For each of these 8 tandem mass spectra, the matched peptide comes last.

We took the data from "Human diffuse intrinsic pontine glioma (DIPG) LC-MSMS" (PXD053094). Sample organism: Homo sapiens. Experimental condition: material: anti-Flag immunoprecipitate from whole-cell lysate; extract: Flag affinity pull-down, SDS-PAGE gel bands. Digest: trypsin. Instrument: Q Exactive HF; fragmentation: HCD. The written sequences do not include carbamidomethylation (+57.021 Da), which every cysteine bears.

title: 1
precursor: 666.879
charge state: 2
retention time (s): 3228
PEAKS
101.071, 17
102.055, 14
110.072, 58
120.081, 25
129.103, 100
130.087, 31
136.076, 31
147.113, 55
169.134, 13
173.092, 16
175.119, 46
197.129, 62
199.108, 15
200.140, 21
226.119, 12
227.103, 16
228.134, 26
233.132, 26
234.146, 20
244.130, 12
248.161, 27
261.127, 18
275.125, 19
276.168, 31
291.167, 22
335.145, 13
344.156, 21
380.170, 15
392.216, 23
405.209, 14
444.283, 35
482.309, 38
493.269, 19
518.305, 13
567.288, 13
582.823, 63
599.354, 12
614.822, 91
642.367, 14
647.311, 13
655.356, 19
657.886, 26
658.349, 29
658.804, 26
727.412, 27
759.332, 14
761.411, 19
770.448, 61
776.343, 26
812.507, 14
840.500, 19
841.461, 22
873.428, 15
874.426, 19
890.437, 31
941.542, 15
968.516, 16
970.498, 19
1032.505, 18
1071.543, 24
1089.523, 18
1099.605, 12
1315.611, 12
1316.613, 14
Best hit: RSEIIQITTGSK
Certainty: very high, 99%
Bonds covered: 7 of 11
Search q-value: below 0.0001
Peaks accounted for: {"y1-H2O": 129.103, "y1": 147.113, "y1-NH3": 130.087, "b6": 727.412, "y4": 392.216, "y3": 291.167, "y2": 234.146, "b7": 840.500, "y5": 493.269, "imm Q": 101.071, "b8": 941.542, "a7": 812.507, "imm E": 102.055, "b5": 599.354, "b10": 1099.605}

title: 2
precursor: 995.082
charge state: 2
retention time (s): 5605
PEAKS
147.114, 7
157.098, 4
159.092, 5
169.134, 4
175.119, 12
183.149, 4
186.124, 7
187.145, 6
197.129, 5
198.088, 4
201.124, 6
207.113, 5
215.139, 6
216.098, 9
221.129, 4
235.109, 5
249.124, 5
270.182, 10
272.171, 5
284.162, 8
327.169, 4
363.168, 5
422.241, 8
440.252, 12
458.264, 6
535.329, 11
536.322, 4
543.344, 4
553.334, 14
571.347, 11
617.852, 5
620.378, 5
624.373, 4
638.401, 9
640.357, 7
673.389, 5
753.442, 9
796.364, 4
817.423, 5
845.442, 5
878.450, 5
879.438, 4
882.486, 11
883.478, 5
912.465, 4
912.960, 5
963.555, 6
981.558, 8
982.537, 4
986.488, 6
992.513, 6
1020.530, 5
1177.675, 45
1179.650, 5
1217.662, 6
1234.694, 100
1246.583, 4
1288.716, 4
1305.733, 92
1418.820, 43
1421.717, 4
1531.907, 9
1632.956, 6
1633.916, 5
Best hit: GVLSTLIAGPVVEISHQLR
Certainty: very high, 99%
Bonds covered: 13 of 18
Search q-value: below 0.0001
Peaks accounted for: {"y11": 1234.694, "y12": 1305.733, "y10": 1177.675, "y13": 1418.820, "b6-H2O": 553.334, "y1": 175.119, "b5-H2O": 440.252, "y7": 882.486, "b6": 571.347, "b3": 270.182, "y14": 1531.907, "y6": 753.442, "y8": 981.558, "y5": 640.357, "int. TL": 215.139, "y15": 1632.956, "int. LS": 201.124, "y11-NH3": 1217.662, "int. TL-CO": 187.145, "b5": 458.264, "int. PV": 197.129, "y11^2+": 617.852, "y12-NH3": 1288.716, "int. PV-CO": 169.134, "b2": 157.098}

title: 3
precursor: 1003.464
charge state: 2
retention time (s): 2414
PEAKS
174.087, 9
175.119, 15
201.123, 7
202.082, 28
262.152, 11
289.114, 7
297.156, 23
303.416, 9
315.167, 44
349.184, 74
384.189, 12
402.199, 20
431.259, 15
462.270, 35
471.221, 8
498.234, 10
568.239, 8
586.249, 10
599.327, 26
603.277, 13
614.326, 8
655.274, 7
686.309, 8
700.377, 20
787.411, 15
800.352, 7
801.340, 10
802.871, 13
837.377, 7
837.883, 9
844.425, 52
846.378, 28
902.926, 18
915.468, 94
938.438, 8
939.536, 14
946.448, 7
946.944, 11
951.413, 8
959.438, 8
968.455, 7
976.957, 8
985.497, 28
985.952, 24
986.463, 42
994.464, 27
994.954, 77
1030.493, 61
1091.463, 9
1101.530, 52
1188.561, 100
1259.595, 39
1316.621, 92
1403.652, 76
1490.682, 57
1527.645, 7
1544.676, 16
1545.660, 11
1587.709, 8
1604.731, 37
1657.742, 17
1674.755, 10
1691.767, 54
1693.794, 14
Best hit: NSLSNSSGASADAGSTHISSR
Certainty: very high, 99%
Bonds covered: 20 of 20
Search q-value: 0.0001
Peaks accounted for: {"y12": 1188.561, "y9": 915.468, "y14": 1316.621, "parent-NH3^2+": 994.954, "y15": 1403.652, "y3": 349.184, "y10": 1030.493, "y16": 1490.682, "y18": 1691.767, "y8": 844.425, "y11": 1101.530, "b3": 315.167, "y13": 1259.595, "y17": 1604.731, "y4": 462.270, "y18^2+": 846.378, "b2": 202.082, "parent-H2O^2+": 994.464, "y5": 599.327, "b3-H2O": 297.156, "b4": 402.199, "y6": 700.377, "y19^2+": 902.926, "b18": 1657.742, "b17": 1544.676, "y7": 787.411, "y1": 175.119, "b6": 603.277, "y17^2+": 802.871, "b4-H2O": 384.189, "y20^2+ isotope": 946.944, "y2": 262.152, "b5-H2O": 498.234, "b9-NH3": 801.340, "b6-NH3": 586.249, "y18-H2O^2+ isotope": 837.883, "b12": 1091.463, "a2": 174.087, "y17-NH3": 1587.709, "int. SL": 201.123, "b9-H2O": 800.352, "y20^2+": 946.448, "y18-H2O^2+": 837.377, "int. SNS": 289.114, "b17-NH3": 1527.645}

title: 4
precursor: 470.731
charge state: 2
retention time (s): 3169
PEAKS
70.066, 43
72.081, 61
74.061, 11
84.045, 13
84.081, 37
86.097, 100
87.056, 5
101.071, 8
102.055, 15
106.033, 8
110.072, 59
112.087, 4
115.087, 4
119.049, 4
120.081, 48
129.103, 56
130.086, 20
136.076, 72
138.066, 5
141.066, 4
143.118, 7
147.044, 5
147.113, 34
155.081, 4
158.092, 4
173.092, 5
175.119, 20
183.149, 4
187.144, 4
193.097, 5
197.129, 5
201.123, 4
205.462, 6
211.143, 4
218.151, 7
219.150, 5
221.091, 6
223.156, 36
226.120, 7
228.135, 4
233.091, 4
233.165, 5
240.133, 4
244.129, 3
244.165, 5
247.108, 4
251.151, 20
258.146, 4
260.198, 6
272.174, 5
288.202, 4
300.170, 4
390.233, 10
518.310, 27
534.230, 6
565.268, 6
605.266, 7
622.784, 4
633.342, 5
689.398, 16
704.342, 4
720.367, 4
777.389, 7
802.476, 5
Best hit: YGSDPVFR
Certainty: very high, 98%
Bonds covered: 5 of 7
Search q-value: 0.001
Peaks accounted for: {"imm Y": 136.076, "imm V": 72.081, "imm F": 120.081, "imm P": 70.066, "y4": 518.310, "y1": 175.119, "y7": 777.389, "b2": 221.091, "y5": 633.342, "a2": 193.097, "y1-NH3": 158.092, "y6": 720.367, "imm R-NH3": 112.087}

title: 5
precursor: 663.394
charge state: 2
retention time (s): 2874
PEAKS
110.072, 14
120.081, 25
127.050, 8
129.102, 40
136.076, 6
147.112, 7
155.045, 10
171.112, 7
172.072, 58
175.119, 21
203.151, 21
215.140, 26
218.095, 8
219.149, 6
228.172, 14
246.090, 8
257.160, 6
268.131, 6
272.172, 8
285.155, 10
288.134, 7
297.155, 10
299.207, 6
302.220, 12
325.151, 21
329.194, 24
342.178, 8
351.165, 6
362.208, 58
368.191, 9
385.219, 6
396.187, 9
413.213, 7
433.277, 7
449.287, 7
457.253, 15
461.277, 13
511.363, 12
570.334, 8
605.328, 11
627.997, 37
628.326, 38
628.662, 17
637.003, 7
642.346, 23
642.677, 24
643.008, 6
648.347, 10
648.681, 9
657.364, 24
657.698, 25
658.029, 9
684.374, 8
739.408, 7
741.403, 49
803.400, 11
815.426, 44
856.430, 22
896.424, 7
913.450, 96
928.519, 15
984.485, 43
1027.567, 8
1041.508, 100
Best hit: KAVVLPGGTATSPK
Certainty: high, 90%
Bonds covered: 4 of 13
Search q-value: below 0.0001
Peaks accounted for: {"y9": 815.426, "y1-H2O": 129.102, "y10": 928.519, "b5": 511.363, "y11": 1027.567, "y1": 147.112, "b3": 299.207}

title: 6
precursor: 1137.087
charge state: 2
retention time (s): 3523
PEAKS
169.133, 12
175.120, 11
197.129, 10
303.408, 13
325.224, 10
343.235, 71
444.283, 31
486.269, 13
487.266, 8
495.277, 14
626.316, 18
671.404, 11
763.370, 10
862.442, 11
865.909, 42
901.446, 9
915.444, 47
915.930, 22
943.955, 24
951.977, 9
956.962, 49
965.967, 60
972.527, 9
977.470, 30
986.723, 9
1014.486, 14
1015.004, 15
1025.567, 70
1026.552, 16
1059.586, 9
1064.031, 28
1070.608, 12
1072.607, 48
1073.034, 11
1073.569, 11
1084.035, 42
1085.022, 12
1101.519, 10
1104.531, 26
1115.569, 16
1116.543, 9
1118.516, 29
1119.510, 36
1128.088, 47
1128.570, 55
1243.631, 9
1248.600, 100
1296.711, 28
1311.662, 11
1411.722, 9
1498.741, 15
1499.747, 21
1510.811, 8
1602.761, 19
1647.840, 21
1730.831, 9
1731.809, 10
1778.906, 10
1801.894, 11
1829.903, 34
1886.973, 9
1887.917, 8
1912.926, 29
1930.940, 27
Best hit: LMLHMHVDRDPQEQVTPVK
Certainty: very high, 99%
Bonds covered: 13 of 18
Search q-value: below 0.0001
Peaks accounted for: {"b10": 1248.600, "y3": 343.235, "y9": 1025.567, "b16^2+": 965.967, "parent-NH3^2+": 1128.570, "b16-H2O^2+": 956.962, "b15^2+": 915.444, "parent-H2O^2+": 1128.088, "b14^2+": 865.909, "b15": 1829.903, "y4": 444.283, "b8": 977.470, "b16-H2O": 1912.926, "y11": 1296.711, "b18^2+": 1064.031, "b16": 1930.940, "y14": 1647.840, "b13": 1602.761, "b5": 626.316, "b9-H2O": 1115.569, "y17^2+": 1015.004, "b17^2+": 1014.486, "b4": 495.277, "int. PV-CO": 169.133, "a15": 1801.894, "y6": 671.404, "b7": 862.442, "y15": 1778.906, "int. PV": 197.129, "y3-H2O": 325.224, "b6": 763.370, "b14": 1730.831, "b9-NH3": 1116.543, "y12": 1411.722, "y13": 1510.811}

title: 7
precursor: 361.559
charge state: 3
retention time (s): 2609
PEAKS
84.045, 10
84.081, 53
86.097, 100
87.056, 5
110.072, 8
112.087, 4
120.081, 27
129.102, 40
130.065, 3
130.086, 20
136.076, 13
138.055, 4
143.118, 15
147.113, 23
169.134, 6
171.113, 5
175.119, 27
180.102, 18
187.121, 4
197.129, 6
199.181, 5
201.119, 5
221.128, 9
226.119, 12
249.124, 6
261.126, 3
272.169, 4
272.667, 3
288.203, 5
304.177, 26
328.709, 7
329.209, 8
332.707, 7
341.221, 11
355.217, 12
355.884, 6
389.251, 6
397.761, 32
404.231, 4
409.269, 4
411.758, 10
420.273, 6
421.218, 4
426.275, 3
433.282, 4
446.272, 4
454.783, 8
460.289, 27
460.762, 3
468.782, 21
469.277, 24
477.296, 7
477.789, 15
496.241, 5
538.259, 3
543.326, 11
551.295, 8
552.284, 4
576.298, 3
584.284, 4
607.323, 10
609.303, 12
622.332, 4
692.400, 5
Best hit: RIRPWINK
Certainty: high, 90%
Bonds covered: 3 of 7
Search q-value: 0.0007
Peaks accounted for: {"imm L/I": 86.097, "imm K-NH3": 84.081, "y1-H2O": 129.102, "y1": 147.113, "b7^2+": 468.782, "y1-NH3": 130.086, "b5^2+": 355.217, "b6^2+": 411.758, "parent-NH3^3+": 355.884, "b5-NH3": 692.400, "imm N": 87.056, "imm R-NH3": 112.087, "b3-NH3": 409.269}

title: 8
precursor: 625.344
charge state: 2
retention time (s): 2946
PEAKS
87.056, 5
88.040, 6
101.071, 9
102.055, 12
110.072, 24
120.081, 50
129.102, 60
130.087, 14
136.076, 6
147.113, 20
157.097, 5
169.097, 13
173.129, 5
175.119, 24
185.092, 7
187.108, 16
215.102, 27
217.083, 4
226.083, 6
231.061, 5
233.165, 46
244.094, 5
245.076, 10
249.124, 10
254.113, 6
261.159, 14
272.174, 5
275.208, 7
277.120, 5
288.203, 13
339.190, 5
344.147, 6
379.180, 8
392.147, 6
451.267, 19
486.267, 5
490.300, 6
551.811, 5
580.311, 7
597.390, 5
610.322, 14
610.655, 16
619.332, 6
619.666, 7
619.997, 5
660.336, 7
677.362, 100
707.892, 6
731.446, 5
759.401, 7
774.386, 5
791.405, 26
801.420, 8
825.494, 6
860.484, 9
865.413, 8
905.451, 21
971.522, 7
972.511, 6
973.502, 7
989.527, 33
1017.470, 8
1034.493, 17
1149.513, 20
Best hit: FIEEQLTNKK
Certainty: very high, 99%
Bonds covered: 7 of 9
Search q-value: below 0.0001
Peaks accounted for: {"y1-H2O": 129.102, "imm F": 120.081, "a2": 233.165, "y8": 989.527, "y1": 147.113, "b2": 261.159, "y1-NH3": 130.087, "imm E": 102.055, "imm Q": 101.071, "y7": 860.484, "y8-H2O": 971.522, "y2": 275.208, "y4": 490.300, "y8-NH3": 972.511, "y8-H2O^2+": 486.267, "y9^2+": 551.811, "y6": 731.446, "imm N": 87.056}